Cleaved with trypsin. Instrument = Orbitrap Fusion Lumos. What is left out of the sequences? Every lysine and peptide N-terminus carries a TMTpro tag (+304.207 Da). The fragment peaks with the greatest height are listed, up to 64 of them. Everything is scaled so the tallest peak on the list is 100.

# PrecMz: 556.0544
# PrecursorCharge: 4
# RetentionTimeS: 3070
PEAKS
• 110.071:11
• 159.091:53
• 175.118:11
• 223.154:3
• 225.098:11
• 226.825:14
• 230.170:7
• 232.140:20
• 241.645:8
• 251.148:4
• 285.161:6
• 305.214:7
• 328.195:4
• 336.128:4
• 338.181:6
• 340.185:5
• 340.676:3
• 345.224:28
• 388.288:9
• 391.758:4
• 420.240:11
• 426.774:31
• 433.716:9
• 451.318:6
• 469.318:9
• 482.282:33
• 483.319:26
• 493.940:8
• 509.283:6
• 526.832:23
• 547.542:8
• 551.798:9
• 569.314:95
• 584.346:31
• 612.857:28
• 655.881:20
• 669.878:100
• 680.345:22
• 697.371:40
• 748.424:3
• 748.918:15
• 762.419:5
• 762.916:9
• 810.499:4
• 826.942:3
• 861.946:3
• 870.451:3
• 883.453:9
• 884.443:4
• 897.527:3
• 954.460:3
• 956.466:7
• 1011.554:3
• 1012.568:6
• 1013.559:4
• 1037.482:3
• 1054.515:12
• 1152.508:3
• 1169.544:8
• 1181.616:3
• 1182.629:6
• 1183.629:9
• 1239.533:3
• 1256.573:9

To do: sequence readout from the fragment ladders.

The precursor ion (m/z 556.0544, charge 4+) has a neutral mass of 2220.188 Da.

The y series goes from the C-terminus, and its starting value is water plus a proton (19.018):
y1 175.118: +156.100 = R
y2 232.140: +57.022 = G
y3 345.224: +113.084 = L/I
y4 482.282: +137.058 = H
y5 569.314: +87.032 = S
y6 697.371: +128.057 = Q
y7 883.453: +186.082 = W
y9 1054.515: +171.062 = possibly G + N
y10 1169.544: +115.029 = tentatively D
y11 1256.573: +87.029 = S
The whole peptide (MH+) lies 964.62 above the last y ion, matching a gap that this step does not resolve

Partial sequence: (964.62 Da)S(115.029 Da)(171.062 Da)WQSHLGR. L stands for leucine or isoleucine, which have the same mass.

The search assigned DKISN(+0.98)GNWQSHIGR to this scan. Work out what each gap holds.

(+304.21)-DK(+304.21)I accounts for the 964.62 gap (calc. 964.620).
N(+0.98) accounts for the 115.029 gap (calc. 115.027).
GN accounts for the 171.062 gap (calc. 171.064).
Peptide mass: 2220.190 Da (calculated).

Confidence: confident
Labelled peaks: y1 at 175.118, y2 at 232.140, y3 at 345.224, y4 at 482.282, y4(2+) at 241.645, y5 at 569.314, y5(2+) at 285.161, y6 at 697.371, y7 at 883.453, y9 at 1054.515, y10 at 1169.544, y11 at 1256.573, b1 at 420.240, b2(2+) at 426.774, b3(2+) at 483.319, b4(2+) at 526.832, b5(2+) at 584.346, b6(2+) at 612.857, b7(2+) at 669.878, b8(2+) at 762.916, b9(2+) at 826.942, y3-NH3 at 328.195, y6-NH3 at 680.345, y6-H2O(2+) at 340.185, y6-NH3(2+) at 340.676, y7-NH3(2+) at 433.716, y9-NH3 at 1037.482, y10-NH3 at 1152.508, b10-NH3(2+) at 861.946, prec-NH3(4+) at 551.798, int. HI-CO at 223.154, int. SH at 225.098, int. HI at 251.148, int. SHI at 338.181, imm(H) at 110.071, imm(W) at 159.091, whole tag at 305.214